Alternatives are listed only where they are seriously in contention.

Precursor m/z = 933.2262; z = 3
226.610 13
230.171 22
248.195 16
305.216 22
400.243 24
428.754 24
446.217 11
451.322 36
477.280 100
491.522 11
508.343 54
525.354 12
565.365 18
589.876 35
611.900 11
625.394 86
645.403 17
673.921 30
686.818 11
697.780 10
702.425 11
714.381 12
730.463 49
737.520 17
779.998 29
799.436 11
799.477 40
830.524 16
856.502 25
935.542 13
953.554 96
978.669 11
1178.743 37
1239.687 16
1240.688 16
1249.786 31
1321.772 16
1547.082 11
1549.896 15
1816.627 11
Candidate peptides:
1) (tmtpro)-K(tmtpro)AGLAEAPLVTGQPGPGHGK(tmtpro), probability 0.99
Modifications: a TMTpro tag on the N-terminus, a TMTpro tag on K1 and a TMTpro tag on K20
Elemental formula: C107[13C]21H212N28[15N]6O34
Mass error: +4.9 ppm
Backbone bonds with an ion: 16 of 19
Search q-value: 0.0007
Source protein: Phosphatidylinositol 4-phosphate 5-kinase type-1 gamma (Pip5k1c, O70161)
Order taken from the database: A2-L4, G12-Q13
Peaks accounted for: 451.32: y1; 508.34: y2; 645.40: y3; 702.43: y4; 799.48: y5; 400.24: y5++; 856.50: y6; 428.75: y6++; 953.55: y7; 477.28: y7++; 1239.69: y10; 737.52: b1; 978.67: b4; 525.35: b5++; 1178.74: b6; 589.88: b6++; 1249.79: b7; 625.39: b7++; 673.92: b8++; 730.46: b9++; 780.00: b10++; 830.52: b11++; 446.22: int(PGPGH); 305.22: tag ion; 1240.69: y10 isotope

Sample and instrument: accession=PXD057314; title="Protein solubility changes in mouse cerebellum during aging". Species: Mus musculus. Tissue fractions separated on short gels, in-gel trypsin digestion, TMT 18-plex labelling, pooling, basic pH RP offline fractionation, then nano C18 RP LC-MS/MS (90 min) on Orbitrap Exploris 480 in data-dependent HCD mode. Peptides were produced with trypsin as the protease. The fragmentation method was HCD, and the measurements were made on Orbitrap Exploris 480.